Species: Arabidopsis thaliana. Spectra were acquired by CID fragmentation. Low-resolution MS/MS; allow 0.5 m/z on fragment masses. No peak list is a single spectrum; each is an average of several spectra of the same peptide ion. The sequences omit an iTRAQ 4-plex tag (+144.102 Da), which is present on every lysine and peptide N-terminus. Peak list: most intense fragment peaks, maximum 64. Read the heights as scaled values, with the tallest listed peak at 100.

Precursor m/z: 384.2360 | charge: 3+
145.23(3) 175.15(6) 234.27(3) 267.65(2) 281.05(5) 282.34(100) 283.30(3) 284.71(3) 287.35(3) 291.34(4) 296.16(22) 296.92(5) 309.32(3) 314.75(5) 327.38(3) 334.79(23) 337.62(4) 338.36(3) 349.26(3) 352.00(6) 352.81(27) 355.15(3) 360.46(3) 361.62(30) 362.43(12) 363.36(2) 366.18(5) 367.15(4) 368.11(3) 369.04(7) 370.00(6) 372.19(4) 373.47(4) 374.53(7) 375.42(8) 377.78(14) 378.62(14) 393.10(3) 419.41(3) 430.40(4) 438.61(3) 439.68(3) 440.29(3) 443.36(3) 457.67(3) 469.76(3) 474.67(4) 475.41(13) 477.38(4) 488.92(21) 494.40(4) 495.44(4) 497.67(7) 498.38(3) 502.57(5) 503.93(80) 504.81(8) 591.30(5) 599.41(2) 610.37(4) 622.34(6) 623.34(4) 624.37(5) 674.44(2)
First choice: GFQGGIKR
Assignment confidence: 90%
Also possible: none in contention
Protein: Large ribosomal subunit protein uL3c (RPL3A, Q9SKX4) | Position in protein: 173-180
Labelled peaks: 175.15 y1 | 296.16 b5^2+ | 349.26 b2 | 352.81 b6^2+ | 475.41 y7^2+ | 477.38 b3 | 488.92 b7^2+ | 591.30 b5 | 674.44 y5